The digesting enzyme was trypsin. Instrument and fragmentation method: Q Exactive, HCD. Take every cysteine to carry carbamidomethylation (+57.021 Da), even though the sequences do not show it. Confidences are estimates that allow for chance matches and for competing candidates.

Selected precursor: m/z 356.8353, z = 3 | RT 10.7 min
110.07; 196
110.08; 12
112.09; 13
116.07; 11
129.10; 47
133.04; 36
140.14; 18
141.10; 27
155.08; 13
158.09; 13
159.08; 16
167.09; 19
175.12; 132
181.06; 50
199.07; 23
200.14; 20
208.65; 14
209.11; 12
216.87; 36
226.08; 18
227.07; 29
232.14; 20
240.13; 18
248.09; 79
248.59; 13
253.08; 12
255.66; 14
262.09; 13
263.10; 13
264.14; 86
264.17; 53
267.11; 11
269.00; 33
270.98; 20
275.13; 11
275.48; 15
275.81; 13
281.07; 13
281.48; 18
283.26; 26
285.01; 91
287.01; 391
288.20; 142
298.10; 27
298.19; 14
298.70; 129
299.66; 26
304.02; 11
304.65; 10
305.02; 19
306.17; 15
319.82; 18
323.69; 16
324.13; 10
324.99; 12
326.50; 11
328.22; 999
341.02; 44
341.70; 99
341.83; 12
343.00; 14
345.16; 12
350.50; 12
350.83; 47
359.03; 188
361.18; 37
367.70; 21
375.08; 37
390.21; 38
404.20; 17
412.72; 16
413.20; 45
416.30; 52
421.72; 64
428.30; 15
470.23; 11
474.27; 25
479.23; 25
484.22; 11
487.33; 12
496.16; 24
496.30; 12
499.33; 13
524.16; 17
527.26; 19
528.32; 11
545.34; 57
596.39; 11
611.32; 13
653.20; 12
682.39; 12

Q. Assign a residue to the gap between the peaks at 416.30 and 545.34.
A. The spacing comes out at 129.04. That corresponds to glutamate (E), residue mass 129.04.

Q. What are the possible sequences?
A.
1) [Gln->pyro-Glu]-QDCHEKIR (99%)

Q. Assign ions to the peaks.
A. 110.07 -> imm H, 112.09 -> imm R-NH3, 133.04 -> imm C(cam), 158.09 -> y1-NH3, 175.12 -> y1, 199.07 -> a2, 200.14 -> y3-NH3^2+, 208.65 -> y3^2+, 227.07 -> b2, 264.17 -> y4-H2O^2+, 281.48 -> y6^3+, 288.20 -> y2, 319.82 -> y7^3+, 341.70 -> y5^2+, 350.83 -> parent-H2O^3+, 412.72 -> y6-H2O^2+, 413.20 -> y6-NH3^2+, 416.30 -> y3, 421.72 -> y6^2+, 470.23 -> y7-H2O^2+, 479.23 -> y7^2+, 496.16 -> a4, 524.16 -> b4, 545.34 -> y4, 653.20 -> b5